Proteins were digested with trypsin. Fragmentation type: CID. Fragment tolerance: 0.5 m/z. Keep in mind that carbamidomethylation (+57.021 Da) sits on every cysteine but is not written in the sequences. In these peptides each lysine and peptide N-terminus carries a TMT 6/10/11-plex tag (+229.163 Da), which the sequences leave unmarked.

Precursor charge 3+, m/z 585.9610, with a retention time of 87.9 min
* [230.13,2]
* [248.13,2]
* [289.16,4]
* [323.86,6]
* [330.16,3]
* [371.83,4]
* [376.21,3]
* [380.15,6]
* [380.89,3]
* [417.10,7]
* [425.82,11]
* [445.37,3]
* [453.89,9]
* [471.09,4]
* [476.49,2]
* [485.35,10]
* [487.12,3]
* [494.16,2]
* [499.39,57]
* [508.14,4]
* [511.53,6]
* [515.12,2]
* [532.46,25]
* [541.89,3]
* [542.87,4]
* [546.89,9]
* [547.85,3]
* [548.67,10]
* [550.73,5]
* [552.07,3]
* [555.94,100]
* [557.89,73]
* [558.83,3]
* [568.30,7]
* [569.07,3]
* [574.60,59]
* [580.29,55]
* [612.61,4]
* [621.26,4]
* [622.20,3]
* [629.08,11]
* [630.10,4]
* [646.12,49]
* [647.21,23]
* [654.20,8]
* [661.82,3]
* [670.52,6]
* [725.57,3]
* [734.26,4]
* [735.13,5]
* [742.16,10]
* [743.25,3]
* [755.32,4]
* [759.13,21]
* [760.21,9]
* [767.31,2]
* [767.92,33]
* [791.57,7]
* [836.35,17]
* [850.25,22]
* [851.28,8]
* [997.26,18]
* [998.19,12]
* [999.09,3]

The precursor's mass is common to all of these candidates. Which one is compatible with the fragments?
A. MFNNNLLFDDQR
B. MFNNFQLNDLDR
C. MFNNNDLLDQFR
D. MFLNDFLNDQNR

D, namely MFLNDFLNDQNR. Matched b and y ions: 4 for A, 2 for B, 5 for C and 15 for D.

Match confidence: 0.99
Ion assignments: 380.15: y6++; 417.10: y3; 425.82: b5++; 453.89: y7++; 499.39: b6++; 508.14: b2; 546.89: b7-H2O++; 555.94: b7++; 568.30: y9++; 621.26: b3; 629.08: y5-NH3; 630.10: y5-NH3 M+1; 646.12: y5; 647.21: y5 M+1; 734.26: b10++; 735.13: b4; 742.16: y6-NH3; 743.25: y6-NH3 M+1; 759.13: y6; 760.21: y6 M+1; 850.25: b5; 851.28: b5 M+1; 997.26: b6; 998.19: b6 M+1